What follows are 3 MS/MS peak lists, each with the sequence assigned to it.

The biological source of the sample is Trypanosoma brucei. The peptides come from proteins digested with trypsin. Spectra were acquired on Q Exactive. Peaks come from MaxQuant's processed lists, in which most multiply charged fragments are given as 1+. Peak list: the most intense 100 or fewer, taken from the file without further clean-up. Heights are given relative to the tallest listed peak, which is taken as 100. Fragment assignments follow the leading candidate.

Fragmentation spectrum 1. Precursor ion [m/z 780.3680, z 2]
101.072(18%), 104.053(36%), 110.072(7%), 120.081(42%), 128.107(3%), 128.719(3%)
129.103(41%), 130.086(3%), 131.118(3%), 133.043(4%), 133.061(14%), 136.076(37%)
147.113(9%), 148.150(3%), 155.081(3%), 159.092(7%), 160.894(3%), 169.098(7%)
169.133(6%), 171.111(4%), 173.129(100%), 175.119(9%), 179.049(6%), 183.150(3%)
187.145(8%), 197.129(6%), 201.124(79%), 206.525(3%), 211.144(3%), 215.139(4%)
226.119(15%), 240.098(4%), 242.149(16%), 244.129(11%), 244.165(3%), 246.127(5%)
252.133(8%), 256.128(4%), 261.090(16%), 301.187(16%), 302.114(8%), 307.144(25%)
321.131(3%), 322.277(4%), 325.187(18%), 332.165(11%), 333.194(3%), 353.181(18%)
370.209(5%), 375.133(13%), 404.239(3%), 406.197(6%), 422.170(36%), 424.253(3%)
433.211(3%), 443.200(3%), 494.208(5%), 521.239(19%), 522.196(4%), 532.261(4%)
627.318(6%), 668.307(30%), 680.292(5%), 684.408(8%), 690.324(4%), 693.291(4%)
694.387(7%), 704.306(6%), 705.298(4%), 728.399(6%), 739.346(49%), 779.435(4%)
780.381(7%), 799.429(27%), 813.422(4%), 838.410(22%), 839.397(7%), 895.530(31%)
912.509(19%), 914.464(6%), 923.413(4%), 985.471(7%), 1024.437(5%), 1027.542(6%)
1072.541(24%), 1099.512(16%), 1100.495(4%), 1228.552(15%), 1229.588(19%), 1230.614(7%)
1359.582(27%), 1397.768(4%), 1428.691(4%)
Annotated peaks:
* 179.049 = y1
* 307.144 = y2
* 422.170 = y3
* 521.239 = y4
* 668.307 = y5
* 739.346 = y6
* 838.410 = y7
* 985.471 = y8
* 1099.512 = y9
* 1228.552 = y10
* 1359.582 = y11
* 201.124 = b2
* 332.165 = b3
* 443.200 = b4-H2O
* 704.306 = b6-H2O
* 705.298 = b6-NH3
* 173.129 = a2
* 171.111 = int. VA
* 244.129 = int. DK
* 261.090 = int. ME
* 375.133 = int. MEN
* 433.211 = int. AFVD
* 104.053 = imm(M)
* 120.081 = imm(F)
* 133.043 = imm(C(cam))
Interpretation: TVMENFVAFVDKC[+57.0215] (confidence 0.99)
Mods: carbamidomethylation on C13 | Calculated monoisotopic mass: 1558.7160 Da | Specificity: one end was not made by the enzyme

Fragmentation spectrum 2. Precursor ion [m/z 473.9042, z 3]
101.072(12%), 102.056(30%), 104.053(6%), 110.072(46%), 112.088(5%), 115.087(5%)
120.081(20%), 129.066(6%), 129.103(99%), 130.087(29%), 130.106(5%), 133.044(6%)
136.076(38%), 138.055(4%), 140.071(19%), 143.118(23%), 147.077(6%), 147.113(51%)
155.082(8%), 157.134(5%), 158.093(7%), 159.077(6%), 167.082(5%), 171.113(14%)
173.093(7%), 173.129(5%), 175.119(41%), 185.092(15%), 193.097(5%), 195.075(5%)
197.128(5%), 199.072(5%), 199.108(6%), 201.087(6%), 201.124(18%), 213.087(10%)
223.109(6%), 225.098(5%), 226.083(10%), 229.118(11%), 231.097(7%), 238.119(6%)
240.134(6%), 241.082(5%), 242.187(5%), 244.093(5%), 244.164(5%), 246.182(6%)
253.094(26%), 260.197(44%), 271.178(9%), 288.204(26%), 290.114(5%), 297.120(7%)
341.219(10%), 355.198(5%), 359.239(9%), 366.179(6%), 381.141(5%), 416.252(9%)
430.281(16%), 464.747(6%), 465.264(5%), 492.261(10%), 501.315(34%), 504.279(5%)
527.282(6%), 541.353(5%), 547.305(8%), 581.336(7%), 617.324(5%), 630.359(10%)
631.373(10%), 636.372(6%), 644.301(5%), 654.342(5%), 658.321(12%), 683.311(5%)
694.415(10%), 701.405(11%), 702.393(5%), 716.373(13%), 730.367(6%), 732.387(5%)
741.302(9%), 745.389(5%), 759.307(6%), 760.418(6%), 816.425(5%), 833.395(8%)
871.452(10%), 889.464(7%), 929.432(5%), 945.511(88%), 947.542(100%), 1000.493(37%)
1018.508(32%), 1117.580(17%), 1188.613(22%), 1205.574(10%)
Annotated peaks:
* 147.113 = y1
* 260.197 = y2
* 631.373 = y5
* 760.418 = y6
* 889.464 = y7
* 1018.508 = y8
* 1117.580 = y9
* 1188.613 = y10
* 231.097 = b2
* 129.103 = y1-H2O
* 130.087 = y1-NH3
* 242.187 = y2-H2O
* 871.452 = y7-H2O
* 1000.493 = y8-H2O
* 213.087 = b2-H2O
* 102.056 = a1
* 101.072 = imm(Q)
* 130.106 = y1-H2O 13C
Interpretation: ETAVEEEKQDLK via the M+1 peak (confidence 0.99)
Mods: none | Calculated monoisotopic mass: 1417.6937 Da

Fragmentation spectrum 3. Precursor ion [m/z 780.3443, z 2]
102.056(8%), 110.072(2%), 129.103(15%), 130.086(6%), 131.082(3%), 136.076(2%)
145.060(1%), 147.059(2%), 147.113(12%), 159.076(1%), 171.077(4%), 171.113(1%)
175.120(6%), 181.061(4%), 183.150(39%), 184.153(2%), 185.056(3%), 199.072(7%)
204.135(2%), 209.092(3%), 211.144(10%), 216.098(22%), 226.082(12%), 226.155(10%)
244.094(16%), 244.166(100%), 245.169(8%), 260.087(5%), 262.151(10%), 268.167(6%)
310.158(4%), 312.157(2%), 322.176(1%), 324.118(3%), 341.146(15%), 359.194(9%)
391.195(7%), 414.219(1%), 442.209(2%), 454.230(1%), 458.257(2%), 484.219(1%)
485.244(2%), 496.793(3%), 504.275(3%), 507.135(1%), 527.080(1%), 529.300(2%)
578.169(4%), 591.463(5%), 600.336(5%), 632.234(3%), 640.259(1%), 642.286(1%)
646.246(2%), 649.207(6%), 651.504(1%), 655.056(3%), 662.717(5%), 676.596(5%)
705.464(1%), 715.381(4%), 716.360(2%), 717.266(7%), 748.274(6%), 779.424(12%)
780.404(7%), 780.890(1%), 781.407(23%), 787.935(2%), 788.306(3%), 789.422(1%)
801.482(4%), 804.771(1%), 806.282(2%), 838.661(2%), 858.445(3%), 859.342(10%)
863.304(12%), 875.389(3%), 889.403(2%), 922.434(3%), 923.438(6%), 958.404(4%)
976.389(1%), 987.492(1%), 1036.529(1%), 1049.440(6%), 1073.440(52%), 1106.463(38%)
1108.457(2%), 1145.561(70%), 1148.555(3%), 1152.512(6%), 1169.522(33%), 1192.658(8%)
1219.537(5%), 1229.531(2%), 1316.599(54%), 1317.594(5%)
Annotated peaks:
* 147.113 = y1
* 244.166 = y2
* 359.194 = y3
* 458.257 = y4
* 529.300 = y5
* 600.336 = y6
* 875.389 = y8
* 1049.440 = y9
* 1106.463 = y10
* 1219.537 = y11
* 1316.599 = y12
* 244.094 = b2
* 341.146 = b3
* 454.230 = b4
* 129.103 = y1-H2O
* 130.086 = y1-NH3
* 226.155 = y2-H2O
* 226.082 = b2-H2O
* 324.118 = b3-NH3
* 216.098 = a2
* 171.113 = int. IG
* 183.150 = int. PI-CO
* 211.144 = int. PI
* 268.167 = int. PIG
* 312.157 = int. VDP
* 507.135 = int. GC[+71.0371]C[+57.0215]D
* 717.266 = int. PIGC[+71.0371]C[+57.0215]D
* 102.056 = imm(E)
* 184.153 = int. PI-CO 13C
* 245.169 = y2 13C
* 1317.594 = y12 13C
Interpretation: NEPIGC[+71.0371]C[+57.0215]DAAVDPK (confidence 0.90)
Mods: propionamide on C6 and carbamidomethylation on C7 | Calculated monoisotopic mass: 1558.6756 Da